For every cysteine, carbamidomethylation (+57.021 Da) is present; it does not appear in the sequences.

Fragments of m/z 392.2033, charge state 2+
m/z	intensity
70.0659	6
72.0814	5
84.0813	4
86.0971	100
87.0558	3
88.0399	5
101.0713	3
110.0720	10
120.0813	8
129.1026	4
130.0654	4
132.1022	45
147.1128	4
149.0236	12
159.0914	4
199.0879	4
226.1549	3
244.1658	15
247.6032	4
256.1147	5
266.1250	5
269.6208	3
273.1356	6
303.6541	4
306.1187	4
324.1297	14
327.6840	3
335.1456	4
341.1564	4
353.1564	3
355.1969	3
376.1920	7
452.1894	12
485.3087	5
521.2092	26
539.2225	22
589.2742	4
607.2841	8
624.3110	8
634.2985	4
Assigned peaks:
mz,ion
132.1022,y1
324.1297,b3
452.1894,b4
539.2225,b5
306.1187,b3-18
521.2092,b5-18
634.2985,b6-18
88.0399,a1
266.1250,int. HQ
335.1456,int. HQS-18
353.1564,int. HQS
86.0971,Imm-L/I
101.0713,Imm-Q
110.0720,Imm-H
Possible identities: {"DAHQSLL": "90%"}
Mods: none | Calculated mass: 782.3923 Da | Error: -0.3 ppm | Explained intensity: 64% | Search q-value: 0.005 | Protein's organism: Sordaria macrospora | Neutral mass: 782.392 Da | Residues whose order the peaks leave open: D1-H3

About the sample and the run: The specimen is from Sordaria macrospora. The protease used was trypsin. The experiment used Q Exactive HF as its mass spectrometer. The peak lists were processed by MaxQuant, which moves fragments of known charge to their 1+ m/z.